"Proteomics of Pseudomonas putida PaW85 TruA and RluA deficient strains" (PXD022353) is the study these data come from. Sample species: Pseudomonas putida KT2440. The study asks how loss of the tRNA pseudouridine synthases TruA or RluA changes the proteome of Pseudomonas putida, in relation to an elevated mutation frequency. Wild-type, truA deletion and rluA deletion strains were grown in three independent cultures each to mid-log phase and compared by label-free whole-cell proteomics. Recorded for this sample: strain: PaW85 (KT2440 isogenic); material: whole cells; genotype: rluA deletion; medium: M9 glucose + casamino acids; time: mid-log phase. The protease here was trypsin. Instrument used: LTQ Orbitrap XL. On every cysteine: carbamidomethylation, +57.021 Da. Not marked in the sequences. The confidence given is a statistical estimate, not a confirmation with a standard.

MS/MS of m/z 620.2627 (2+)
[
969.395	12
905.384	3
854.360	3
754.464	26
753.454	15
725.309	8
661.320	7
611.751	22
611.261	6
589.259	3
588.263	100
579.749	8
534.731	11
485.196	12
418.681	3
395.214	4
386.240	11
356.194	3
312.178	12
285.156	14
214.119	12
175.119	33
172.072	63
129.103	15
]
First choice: GNVDEHEM[+15.9949]HR
Confidence in the match: secure, 99%
Lower-ranked matches: n/a
Mods: oxidation on M8
Calculated monoisotopic mass: 1238.5098 Da
Explained intensity: 76%
Bond coverage: 7 of 9
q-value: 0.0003
Neutral mass: 1238.511 Da
Fragment matches:
ion	m/z
b2	172.072
y1	175.119
int(NV)	214.119
y2	312.178
y3-CH4SO	395.214
y6-H2O²⁺	418.681
y7²⁺	485.196
y8²⁺	534.731
y4	588.263
precursor-H2O²⁺	611.261
precursor-NH3²⁺	611.751
y5-CH4SO	661.320
y5	725.309
y6	854.360
y7-CH4SO	905.384
y7	969.395